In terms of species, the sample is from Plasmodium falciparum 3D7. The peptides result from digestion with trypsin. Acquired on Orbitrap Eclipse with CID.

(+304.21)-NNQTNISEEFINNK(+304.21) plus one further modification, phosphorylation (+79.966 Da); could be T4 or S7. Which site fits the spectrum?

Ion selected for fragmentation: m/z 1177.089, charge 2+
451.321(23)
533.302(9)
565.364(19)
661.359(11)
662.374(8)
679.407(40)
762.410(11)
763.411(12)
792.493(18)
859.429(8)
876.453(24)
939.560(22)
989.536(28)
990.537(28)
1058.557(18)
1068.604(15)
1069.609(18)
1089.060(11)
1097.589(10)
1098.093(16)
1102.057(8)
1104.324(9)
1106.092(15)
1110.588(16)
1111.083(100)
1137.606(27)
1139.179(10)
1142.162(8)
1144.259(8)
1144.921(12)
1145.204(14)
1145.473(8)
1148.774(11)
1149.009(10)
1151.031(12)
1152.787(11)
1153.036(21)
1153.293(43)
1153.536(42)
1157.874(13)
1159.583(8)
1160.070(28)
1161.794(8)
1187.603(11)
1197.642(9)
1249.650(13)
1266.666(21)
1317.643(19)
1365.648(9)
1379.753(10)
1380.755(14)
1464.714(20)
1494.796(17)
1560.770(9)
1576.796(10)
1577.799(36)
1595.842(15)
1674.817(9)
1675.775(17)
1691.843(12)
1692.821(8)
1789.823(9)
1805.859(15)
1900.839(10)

The modification is on S7: (+304.21)-NNQTNIS(+79.97)EEFINNK(+304.21). Evidence: b4 at 762.410, b5 at 876.453 and b6 at 989.536. Fits S7. Does not fit T4.

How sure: high
Marked peaks:
- y1, 451.321
- y2, 565.364
- y3, 679.407
- y4, 792.493
- y5, 939.560
- y6, 1068.604
- y7, 1197.642
- y11, 1692.821
- b2, 533.302
- b3, 661.359
- b4, 762.410
- b5, 876.453
- b6, 989.536
- y8-H3PO4, 1266.666
- y9-H3PO4, 1379.753
- y11-H2O, 1674.817
- b5-NH3, 859.429
- b7-H3PO4, 1058.557
- b8-H3PO4, 1187.603
- b11-H3PO4, 1576.796
- b6 M+1, 990.537
- y6 M+1, 1069.609
- y9-H3PO4 M+1, 1380.755